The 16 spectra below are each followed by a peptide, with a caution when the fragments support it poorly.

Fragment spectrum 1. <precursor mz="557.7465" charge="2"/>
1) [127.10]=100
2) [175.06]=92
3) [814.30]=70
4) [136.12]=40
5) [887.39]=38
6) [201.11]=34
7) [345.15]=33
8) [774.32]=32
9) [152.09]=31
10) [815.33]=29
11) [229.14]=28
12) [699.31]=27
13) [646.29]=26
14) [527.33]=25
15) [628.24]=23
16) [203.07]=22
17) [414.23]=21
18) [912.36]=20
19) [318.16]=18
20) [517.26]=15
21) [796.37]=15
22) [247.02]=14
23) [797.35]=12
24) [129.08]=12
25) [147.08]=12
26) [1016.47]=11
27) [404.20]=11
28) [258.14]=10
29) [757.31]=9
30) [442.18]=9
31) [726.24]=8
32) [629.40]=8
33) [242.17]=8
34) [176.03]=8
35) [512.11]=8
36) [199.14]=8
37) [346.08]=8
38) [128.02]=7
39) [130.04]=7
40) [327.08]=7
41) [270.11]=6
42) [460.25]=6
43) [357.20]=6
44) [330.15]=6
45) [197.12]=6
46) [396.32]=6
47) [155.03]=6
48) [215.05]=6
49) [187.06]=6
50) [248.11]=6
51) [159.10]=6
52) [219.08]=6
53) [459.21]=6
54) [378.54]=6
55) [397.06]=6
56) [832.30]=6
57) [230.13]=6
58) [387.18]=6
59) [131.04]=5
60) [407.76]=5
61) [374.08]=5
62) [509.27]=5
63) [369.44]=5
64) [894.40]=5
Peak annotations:
147.08  y1 +K
248.11  y2 +T
345.15  y3 +P
512.11  y4 +S(ph)
726.24  y6 +TL
797.35  y7 +A
912.36  y8 +D
203.07  b2 +AM
318.16  b3 +D
129.08  y1-18
327.08  y3-18
414.23  y4-98
527.33  y5-98
628.24  y6-98
699.31  y7-98
814.30  y8-98
894.40  y8-18
407.76  y8-98^2
175.06  a2
629.40  y6-98 M+1
815.33  y8-98 M+1
First choice: AMDATLS(ph)PTK
Probability correct: 0.99
Source protein: Microtubule-actin cross-linking factor 1, isoforms 1/2/3/4 (Macf1, Q9QXZ0)
Order not shown by the fragments: A1-M2, T5-L6

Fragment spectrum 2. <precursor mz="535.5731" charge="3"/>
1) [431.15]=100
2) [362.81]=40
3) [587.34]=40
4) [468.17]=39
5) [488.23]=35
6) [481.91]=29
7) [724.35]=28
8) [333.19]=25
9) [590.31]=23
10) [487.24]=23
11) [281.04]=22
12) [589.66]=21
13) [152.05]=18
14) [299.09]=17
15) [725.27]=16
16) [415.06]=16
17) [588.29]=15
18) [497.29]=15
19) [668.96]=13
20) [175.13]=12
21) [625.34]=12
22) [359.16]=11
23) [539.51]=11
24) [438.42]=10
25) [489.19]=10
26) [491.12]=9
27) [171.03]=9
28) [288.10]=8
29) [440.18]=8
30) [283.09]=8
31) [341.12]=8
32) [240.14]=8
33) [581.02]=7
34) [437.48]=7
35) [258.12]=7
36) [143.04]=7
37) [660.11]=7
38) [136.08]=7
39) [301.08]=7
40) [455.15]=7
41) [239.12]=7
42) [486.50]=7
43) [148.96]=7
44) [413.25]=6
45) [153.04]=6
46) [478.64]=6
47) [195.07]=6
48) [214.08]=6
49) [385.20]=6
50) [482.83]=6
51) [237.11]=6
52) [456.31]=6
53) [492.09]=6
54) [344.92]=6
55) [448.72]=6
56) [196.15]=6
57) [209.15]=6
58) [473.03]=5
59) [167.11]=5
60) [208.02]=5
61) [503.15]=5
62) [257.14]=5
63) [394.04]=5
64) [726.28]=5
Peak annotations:
175.13  y1 +R
359.16  y3 +LA
488.23  y4 +E
587.34  y5 +V
724.35  y6 +H
362.81  y6^2
431.15  y7^2 +H
288.10  y7^3
481.91  y8^2 +T
539.51  y9^2 +D
589.66  y10^2 +T
625.34  y11^2 +A
668.96  y12^2 +S
171.03  b2-98
258.12  b3-98
489.19  y4 M+1
588.29  y5 M+1
725.27  y6 M+1
First choice: S(ph)TSATDTHHVELAR
Probability correct: 0.55
Alternatives: ST(ph)SATDTHHVELAR (prob. 0.35); STS(ph)ATDTHHVELAR (prob. 0.05)
Source protein: Branched-chain alpha-ketoacid dehydrogenase kinase (Bckdk, O55028)

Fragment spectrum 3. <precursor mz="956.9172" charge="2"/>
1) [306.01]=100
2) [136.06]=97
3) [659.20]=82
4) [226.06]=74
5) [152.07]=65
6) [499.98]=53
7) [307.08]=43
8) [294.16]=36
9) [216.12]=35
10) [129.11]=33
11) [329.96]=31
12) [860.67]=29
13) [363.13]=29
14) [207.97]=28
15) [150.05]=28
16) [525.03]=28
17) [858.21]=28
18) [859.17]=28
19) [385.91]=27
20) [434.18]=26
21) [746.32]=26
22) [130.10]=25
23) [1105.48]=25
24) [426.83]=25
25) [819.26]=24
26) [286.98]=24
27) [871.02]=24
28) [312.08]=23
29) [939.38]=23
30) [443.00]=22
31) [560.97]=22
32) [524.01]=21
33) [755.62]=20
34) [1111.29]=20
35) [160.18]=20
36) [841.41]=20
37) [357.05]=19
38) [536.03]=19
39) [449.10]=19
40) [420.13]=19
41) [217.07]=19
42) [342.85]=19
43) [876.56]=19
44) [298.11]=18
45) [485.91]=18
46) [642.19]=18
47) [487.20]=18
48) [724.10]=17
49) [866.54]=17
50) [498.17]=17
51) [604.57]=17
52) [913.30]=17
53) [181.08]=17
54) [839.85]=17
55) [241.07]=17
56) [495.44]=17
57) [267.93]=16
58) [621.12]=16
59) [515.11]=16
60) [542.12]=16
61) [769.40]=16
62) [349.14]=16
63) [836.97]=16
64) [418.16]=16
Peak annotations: none
First choice: unidentified

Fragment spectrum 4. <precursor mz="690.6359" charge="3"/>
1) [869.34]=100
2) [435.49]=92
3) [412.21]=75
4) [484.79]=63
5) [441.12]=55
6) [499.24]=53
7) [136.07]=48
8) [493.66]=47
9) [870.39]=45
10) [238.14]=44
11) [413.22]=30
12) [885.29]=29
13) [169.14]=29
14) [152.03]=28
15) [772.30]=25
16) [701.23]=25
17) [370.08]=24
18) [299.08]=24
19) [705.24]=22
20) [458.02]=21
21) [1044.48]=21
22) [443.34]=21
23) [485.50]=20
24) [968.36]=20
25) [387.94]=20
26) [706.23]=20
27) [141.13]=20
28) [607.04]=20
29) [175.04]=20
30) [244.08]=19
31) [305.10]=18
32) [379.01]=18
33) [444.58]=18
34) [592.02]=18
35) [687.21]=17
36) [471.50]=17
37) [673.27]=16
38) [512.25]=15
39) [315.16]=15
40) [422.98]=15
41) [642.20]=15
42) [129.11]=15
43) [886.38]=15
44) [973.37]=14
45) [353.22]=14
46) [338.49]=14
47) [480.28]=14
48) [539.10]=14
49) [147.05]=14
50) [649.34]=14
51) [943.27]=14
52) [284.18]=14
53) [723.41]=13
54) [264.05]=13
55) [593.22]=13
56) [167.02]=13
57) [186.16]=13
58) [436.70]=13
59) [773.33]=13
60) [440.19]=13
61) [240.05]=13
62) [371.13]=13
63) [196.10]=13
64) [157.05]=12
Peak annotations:
147.05  y1 +K
315.16  y3 +PA
412.21  y4 +P
499.24  y5 +S
701.23  y7 +SD
772.30  y8 +A
869.34  y9 +P
435.49  y9^2
968.36  y10 +V
484.79  y10^2
244.08  b2 +RS
539.10  b4 +S(ph)Q
157.05  b3-98^2
441.12  b4-98
705.24  b6-98
353.22  b6-98^2
129.11  a1 or y1-18
773.33  y8 M+1
870.39  y9 M+1
First choice: RSS(ph)QPS(ph)PTTVPASDSPPAK
Probability correct: 0.60
Alternatives: RS(ph)SQPS(ph)PTTVPASDSPPAK (prob. 0.20); RSS(ph)QPSPT(ph)TVPASDSPPAK (prob. 0.05)
Source protein: MAP7 domain-containing protein 1 (Map7d1, A2AJI0)

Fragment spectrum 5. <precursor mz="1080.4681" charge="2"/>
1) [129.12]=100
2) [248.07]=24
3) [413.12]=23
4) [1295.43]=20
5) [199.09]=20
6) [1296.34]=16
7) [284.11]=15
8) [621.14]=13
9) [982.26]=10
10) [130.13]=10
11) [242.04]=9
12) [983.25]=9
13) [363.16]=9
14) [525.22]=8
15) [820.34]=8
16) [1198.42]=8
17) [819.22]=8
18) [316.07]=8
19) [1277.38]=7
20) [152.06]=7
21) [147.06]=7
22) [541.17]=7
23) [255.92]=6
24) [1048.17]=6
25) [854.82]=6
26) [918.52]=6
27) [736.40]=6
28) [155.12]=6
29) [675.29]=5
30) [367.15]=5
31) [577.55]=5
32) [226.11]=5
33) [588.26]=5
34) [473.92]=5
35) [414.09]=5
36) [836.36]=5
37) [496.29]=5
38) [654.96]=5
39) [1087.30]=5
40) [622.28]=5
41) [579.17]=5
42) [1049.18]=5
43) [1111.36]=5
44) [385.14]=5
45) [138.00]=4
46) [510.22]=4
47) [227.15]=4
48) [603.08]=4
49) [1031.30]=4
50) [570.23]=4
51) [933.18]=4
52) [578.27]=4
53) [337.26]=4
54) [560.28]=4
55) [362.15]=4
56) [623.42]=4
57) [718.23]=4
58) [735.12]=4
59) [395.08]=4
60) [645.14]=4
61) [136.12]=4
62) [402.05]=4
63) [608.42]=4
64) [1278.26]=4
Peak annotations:
147.06  y1 +K
248.07  y2 +T
363.16  y3 +D
621.14  y5 +EE
1296.34  y10
227.15  b2 +LL
129.12  y1-18
718.23  y6-18
819.22  y7-98
982.26  y8-98
1111.36  y9-98
1198.42  y10-98
1295.43  y11-98
918.52  y16-98^2
337.26  b3-18
199.09  a2
836.36  a8
136.12  imm Y
622.28  y5 M+1
First choice: LLKPGEEPSEYT(ph)DEEDTK
Probability correct: 0.75
Alternatives: LLKPGEEPS(ph)EYTDEEDTK (prob. 0.20)
Source protein: Membrane-associated progesterone receptor component 2 (Pgrmc2, Q80UU9)

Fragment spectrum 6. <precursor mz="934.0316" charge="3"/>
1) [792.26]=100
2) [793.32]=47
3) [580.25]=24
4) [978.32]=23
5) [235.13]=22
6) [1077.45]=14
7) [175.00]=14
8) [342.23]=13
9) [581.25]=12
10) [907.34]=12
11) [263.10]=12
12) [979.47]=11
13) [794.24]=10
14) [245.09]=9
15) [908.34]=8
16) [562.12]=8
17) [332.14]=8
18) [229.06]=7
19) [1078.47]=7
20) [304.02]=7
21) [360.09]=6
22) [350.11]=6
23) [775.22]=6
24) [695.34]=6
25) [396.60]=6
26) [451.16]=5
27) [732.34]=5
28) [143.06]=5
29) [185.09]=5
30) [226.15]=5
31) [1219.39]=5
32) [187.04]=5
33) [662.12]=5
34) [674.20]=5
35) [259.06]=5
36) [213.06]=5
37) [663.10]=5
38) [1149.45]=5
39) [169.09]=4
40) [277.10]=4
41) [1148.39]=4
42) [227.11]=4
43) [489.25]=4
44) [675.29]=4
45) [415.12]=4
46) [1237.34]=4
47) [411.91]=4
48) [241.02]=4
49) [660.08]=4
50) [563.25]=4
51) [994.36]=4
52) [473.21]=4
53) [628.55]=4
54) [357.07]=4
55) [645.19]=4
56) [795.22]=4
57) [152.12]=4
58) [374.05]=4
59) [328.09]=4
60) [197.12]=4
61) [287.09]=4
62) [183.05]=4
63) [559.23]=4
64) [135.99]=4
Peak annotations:
175.00  y1 +R
451.16  y3 +FE
226.15  y3^2
580.25  y4 +E
695.34  y5 +D
792.26  y6 +P
396.60  y6^2
907.34  y7 +D
978.32  y8 +A
1077.45  y9 +V
1148.39  y10 +A
263.10  b2 +DF
350.11  b3 +S
645.19  b5 +S(ph)Q
994.36  b8 +DSF
287.09  y2-17
245.09  b2-18
662.12  b6-98
235.13  a2
581.25  y4 M+1
793.32  y6 M+1
908.34  y7 M+1
979.47  y8 M+1
First choice: DFSS(ph)QDSFDDELDAAVADPDEFER
Probability correct: 0.55
Alternatives: DFS(ph)SQDSFDDELDAAVADPDEFER (prob. 0.30); DFSSQDS(ph)FDDELDAAVADPDEFER (prob. 0.15)
Source protein: Cytosolic phospholipase A2 (Pla2g4a, P47713)

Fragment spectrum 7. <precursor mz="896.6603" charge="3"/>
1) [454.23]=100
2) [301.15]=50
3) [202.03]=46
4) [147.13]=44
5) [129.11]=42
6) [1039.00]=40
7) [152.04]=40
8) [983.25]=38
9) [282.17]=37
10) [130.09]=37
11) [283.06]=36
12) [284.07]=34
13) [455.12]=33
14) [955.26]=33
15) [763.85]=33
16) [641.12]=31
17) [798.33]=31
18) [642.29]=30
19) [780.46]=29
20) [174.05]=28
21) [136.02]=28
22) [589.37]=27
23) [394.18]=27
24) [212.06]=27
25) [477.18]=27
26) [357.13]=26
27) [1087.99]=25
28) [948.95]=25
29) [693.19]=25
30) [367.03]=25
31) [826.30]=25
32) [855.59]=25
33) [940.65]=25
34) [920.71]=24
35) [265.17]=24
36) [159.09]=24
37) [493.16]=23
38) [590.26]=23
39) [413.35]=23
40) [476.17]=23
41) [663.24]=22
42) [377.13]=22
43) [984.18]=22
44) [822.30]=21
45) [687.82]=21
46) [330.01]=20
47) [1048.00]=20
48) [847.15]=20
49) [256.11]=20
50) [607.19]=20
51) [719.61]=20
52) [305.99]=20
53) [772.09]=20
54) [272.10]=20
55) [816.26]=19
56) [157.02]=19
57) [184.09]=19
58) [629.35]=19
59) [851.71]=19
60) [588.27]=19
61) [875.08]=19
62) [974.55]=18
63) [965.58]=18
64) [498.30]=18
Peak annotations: none
First choice: unassigned

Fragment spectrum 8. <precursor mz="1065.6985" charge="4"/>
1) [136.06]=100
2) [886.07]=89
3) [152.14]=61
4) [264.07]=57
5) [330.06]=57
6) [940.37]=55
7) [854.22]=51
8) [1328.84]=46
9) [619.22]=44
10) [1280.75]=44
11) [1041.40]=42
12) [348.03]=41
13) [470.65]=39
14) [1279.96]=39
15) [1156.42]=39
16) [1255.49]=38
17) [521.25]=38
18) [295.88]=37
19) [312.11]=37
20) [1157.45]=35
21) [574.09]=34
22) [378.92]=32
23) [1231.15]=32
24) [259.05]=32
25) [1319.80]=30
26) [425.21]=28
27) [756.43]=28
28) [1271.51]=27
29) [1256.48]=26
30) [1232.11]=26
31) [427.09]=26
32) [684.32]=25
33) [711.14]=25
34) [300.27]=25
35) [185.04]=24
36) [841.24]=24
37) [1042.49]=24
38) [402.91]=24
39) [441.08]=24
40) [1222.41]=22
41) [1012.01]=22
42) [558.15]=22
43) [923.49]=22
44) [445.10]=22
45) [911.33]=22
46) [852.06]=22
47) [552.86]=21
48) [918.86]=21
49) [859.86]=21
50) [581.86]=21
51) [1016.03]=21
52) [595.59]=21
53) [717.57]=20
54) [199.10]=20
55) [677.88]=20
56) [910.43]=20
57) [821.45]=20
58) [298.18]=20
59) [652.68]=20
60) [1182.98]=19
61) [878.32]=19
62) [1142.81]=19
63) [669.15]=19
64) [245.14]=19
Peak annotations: none
First choice: no reliable match

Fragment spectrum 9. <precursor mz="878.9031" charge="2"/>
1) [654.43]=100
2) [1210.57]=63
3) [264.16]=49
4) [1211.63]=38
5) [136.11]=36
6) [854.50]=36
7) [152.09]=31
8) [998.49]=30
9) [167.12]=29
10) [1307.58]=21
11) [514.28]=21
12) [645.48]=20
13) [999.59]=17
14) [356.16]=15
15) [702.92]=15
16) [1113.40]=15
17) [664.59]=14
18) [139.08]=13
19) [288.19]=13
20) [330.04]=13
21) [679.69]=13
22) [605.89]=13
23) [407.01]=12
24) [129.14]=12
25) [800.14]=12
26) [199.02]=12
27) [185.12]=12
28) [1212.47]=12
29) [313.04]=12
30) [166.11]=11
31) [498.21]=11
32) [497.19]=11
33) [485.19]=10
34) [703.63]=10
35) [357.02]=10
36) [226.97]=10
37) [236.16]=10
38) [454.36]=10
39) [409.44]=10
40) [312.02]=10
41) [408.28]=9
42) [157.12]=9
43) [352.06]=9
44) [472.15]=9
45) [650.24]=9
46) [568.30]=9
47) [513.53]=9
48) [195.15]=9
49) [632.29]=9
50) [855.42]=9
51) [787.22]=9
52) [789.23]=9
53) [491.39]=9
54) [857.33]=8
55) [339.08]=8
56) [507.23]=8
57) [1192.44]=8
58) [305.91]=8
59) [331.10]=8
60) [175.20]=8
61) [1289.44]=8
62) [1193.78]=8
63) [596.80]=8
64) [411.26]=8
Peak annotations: none
First choice: not identified

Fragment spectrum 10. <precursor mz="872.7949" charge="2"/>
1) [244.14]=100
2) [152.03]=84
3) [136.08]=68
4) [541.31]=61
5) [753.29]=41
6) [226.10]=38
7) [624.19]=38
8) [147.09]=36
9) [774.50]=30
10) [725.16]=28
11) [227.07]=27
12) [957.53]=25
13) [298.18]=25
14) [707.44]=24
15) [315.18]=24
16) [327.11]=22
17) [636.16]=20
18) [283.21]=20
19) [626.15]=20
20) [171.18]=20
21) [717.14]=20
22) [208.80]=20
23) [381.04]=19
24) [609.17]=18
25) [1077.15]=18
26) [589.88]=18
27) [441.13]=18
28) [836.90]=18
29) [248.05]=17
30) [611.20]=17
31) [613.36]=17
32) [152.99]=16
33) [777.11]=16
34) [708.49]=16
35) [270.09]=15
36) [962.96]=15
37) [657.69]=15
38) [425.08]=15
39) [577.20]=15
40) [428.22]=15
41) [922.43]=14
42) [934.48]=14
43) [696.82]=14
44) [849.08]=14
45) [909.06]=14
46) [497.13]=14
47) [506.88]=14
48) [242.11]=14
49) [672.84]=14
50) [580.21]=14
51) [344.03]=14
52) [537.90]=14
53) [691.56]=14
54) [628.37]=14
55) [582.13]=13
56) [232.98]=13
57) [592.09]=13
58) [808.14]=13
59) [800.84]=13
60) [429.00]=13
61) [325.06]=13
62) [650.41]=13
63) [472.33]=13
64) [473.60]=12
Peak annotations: none
First choice: not identified

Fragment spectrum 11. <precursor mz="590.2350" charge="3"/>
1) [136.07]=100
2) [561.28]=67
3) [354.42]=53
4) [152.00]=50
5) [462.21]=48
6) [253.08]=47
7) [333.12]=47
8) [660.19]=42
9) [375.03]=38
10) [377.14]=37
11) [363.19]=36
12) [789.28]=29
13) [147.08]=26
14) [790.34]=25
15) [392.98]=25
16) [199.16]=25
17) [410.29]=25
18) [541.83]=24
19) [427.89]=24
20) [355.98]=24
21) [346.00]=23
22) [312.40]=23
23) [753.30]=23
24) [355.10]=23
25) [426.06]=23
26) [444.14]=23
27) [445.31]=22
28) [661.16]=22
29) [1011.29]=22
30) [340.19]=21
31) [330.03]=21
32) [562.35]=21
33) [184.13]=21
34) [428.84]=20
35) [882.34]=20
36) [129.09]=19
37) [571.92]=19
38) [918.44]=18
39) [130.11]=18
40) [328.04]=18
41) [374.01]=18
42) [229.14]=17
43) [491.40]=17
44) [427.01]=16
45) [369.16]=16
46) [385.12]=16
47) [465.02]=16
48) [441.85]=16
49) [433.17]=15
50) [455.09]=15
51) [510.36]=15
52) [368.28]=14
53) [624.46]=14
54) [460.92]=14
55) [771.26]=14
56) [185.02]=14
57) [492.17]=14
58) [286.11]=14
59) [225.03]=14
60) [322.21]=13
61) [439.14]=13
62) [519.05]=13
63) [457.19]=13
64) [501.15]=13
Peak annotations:
147.08  y1 +K
333.12  y3 +GE
462.21  y4 +E
561.28  y5 +V
660.19  y6 +V
789.28  y7 +E
918.44  y8 +E
253.08  b2 +DH
340.19  b3 +S
426.06  b7^2
129.09  y1-18
444.14  y4-18
753.30  b7-98
377.14  b7-98^2
882.34  b8-98
441.85  b8-98^2
1011.29  b9-98
225.03  a2
562.35  y5 M+1
661.16  y6 M+1
First choice: DHSSQS(ph)EEEVVEGEK
Probability correct: 0.60
Alternatives: DHSS(ph)QSEEEVVEGEK (prob. 0.30); DHS(ph)SQSEEEVVEGEK (prob. 0.05)
Source protein: BCL2/adenovirus E1B 19 kDa protein-interacting protein 3-like (Bnip3l, Q9Z2F7)

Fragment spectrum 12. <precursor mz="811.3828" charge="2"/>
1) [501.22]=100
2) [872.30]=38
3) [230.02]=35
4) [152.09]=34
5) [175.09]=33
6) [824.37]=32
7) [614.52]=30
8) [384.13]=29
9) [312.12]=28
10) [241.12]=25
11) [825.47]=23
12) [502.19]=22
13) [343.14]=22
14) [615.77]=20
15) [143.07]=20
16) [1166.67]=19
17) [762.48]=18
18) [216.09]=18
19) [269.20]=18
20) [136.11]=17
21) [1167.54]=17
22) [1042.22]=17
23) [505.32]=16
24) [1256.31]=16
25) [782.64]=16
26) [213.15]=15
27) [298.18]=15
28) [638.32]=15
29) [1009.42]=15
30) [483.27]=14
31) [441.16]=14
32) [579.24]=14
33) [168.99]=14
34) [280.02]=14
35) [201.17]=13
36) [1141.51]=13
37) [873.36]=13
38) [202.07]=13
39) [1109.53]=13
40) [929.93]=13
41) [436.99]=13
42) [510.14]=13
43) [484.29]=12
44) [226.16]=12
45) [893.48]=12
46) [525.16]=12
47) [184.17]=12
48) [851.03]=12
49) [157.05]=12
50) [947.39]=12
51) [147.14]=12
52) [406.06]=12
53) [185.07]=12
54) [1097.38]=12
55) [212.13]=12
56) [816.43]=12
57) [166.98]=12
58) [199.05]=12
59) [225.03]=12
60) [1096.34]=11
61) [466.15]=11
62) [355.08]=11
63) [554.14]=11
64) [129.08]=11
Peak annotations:
175.09  y1 +R
501.22  y4 +PTQ
614.52  y5 +L
824.37  y7 +PL
143.07  b2 +AA
230.02  b3 +S
502.19  b6 +QGS
157.05  y1-18
483.27  y4-18
893.48  y8-98
1109.53  y10-98
1166.67  y11-98
212.13  b3-18
762.48  p-98^2
1167.54  y11-98 M+1
First choice: AASQGSES(ph)PLLPTQR
Probability correct: 0.95
Source protein: SH3 and PX domain-containing protein 2A (Sh3pxd2a, O89032)
Order not shown by the fragments: Q4-S6, E7-S8, P9-L10, P12-Q14

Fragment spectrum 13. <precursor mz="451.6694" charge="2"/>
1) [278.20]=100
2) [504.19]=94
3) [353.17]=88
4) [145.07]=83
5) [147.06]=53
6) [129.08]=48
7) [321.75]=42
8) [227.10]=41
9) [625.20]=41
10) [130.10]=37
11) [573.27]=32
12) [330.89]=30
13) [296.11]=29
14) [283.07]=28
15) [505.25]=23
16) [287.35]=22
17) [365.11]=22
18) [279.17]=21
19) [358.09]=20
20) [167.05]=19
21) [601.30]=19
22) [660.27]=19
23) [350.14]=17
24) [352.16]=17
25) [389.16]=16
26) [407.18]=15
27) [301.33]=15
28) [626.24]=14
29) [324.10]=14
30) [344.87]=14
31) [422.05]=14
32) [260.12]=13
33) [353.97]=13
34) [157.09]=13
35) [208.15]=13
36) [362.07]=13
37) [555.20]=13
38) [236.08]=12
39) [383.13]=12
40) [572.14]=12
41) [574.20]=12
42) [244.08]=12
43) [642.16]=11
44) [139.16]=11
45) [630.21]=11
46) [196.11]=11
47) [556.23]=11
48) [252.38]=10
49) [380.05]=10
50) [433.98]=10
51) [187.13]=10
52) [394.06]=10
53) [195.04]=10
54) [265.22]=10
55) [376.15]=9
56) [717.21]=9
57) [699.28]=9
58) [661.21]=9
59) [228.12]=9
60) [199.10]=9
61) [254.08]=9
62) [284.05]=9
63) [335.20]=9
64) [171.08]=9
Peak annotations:
147.06  y1 +K
278.20  y2 +M
407.18  y3 +E
504.19  y4 +P
145.07  b2 +SG
625.20  b6
129.08  y1-18
260.12  y2-18
389.16  y3-18
573.27  y5-98
660.27  y6-98
505.25  y4 M+1
574.20  y5-98 M+1
626.24  b6 M+1
661.21  y6-98 M+1
First choice: SGSS(ph)PEMK
Probability correct: 0.70
Alternatives: SGS(ph)SPEMK (prob. 0.25)
Source protein: Serine/arginine repetitive matrix protein 2 (Srrm2, Q8BTI8)

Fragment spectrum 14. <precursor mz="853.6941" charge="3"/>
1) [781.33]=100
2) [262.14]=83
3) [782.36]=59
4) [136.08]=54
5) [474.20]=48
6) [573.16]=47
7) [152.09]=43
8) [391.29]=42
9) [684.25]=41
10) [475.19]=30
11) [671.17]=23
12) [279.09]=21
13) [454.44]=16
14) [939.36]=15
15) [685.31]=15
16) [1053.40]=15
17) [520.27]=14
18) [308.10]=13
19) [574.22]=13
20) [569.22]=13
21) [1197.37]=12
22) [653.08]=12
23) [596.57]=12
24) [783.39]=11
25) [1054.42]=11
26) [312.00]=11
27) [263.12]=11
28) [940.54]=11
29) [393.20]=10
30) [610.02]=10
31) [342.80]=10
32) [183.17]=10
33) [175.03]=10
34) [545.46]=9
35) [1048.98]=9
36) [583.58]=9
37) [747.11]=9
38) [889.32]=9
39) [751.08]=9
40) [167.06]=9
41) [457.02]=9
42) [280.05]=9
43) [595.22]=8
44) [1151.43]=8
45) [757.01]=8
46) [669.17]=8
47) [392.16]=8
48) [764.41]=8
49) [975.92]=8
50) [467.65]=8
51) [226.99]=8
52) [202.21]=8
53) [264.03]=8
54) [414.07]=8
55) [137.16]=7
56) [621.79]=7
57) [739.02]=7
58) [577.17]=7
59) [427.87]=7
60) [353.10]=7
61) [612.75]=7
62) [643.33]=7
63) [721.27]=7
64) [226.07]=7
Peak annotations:
175.03  y1 +R
262.14  y2 +S
474.20  y4 +PD
684.25  y6 +PI
342.80  y6^2
781.33  y7 +P
391.29  y7^2
939.36  y9 +SA
1053.40  y10 +N
1197.37  y12 +GS
596.57  b10^2
457.02  y4-17
569.22  y5-18
764.41  y7-17
226.07  b2-98
671.17  b5-98
751.08  b5-18
889.32  b18-98^2
685.31  y6 M+1
782.36  y7 M+1
940.54  y9 M+1
1054.42  y10 M+1
First choice: S(ph)RS(ph)PT(ph)PPSAAGLGSNSAPPIPDSR
Probability correct: 0.85
Alternatives: SRS(ph)PT(ph)PPS(ph)AAGLGSNSAPPIPDSR (prob. 0.05)
Source protein: Calcium homeostasis endoplasmic reticulum protein (Cherp, Q8CGZ0)
Order not shown by the fragments: S1-A10, G11-L12, G13-S14, S16-A17, P19-I20, P21-D22

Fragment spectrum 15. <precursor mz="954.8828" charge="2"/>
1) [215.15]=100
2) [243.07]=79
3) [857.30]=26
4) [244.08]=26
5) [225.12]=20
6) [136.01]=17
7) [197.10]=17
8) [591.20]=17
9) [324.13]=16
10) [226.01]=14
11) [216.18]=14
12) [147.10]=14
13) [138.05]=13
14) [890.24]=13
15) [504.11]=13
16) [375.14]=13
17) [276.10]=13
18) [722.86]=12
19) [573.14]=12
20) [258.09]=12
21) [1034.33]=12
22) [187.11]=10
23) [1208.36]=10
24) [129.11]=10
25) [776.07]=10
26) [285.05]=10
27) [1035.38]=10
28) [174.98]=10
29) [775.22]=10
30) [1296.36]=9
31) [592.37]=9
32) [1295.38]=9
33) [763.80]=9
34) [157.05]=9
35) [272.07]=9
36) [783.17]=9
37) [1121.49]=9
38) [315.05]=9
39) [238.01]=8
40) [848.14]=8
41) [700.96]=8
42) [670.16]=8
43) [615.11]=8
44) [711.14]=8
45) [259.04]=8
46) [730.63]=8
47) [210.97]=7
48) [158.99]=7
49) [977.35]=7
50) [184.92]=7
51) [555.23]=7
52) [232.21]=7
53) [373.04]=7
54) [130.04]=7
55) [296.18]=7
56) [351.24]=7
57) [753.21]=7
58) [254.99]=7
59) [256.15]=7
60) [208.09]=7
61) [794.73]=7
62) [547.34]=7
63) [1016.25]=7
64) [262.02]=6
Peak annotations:
147.10  y1 +K
276.10  y2 +E
375.14  y3 +V
504.11  y4 +E
591.20  y5 +S
243.07  b2 +EL
129.11  y1-18
258.09  y2-18
573.14  y5-18
977.35  y9-98
1034.33  y10-98
1121.49  y11-98
1208.36  y12-98
1295.38  y13-98
225.12  b2-18
324.13  b3-18
215.15  a2
775.22  y7-98 or y15-18^2
890.24  y8-98 or y17^2
1035.38  y10-98 M+1
1296.36  y13-98 M+1
First choice: ELVSSSSSGSDS(ph)DSEVEK
Probability correct: 0.60
Alternatives: ELVSSSSSGS(ph)DSDSEVEK (prob. 0.25); ELVSSSSSGSDSDS(ph)EVEK (prob. 0.05)
Source protein: Activated RNA polymerase II transcriptional coactivator p15 (Sub1, P11031)

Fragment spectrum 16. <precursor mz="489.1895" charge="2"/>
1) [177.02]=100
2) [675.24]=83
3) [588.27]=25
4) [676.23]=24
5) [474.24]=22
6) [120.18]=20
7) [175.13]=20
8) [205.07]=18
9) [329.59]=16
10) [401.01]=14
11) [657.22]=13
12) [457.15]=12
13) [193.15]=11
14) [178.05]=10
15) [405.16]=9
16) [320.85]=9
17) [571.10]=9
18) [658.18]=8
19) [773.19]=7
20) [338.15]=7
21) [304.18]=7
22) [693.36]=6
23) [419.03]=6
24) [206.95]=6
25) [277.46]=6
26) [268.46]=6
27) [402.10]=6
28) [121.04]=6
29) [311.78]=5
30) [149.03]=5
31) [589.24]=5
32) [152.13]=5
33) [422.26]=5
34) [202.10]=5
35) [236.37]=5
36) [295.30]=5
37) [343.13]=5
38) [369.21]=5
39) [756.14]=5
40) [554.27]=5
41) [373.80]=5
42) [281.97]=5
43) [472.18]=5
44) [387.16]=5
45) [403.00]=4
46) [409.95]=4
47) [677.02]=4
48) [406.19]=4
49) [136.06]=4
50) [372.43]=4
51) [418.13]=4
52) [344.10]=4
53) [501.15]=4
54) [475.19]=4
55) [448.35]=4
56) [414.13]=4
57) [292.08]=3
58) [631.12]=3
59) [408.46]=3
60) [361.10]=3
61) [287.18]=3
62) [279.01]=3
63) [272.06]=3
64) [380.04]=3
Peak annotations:
175.13  y1 +R
304.18  y2 +E
405.16  y3 +T
773.19  y6 +SNS(ph)
205.07  b2 +GF
292.08  b3 +S
406.19  b4 +N
474.24  y4-98
554.27  y4-18
588.27  y5-98
675.24  y6-98
475.19  b5-98
657.22  b6-17
177.02  a2
120.18  imm F
589.24  y5-98 M+1
676.23  y6-98 M+1
First choice: GFSNS(ph)TER
Probability correct: 0.90
Alternatives: GFSNST(ph)ER (prob. 0.05)
Source protein: Inactive tyrosine-protein kinase PEAK1 (Peak1, Q69Z38)
Order not shown by the fragments: G1-F2

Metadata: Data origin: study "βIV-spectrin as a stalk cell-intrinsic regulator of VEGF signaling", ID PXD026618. Sample: Mus musculus. What were the spectra measured on? Orbitrap Fusion Lumos. MS2 resolution: low (0.5 m/z tolerance).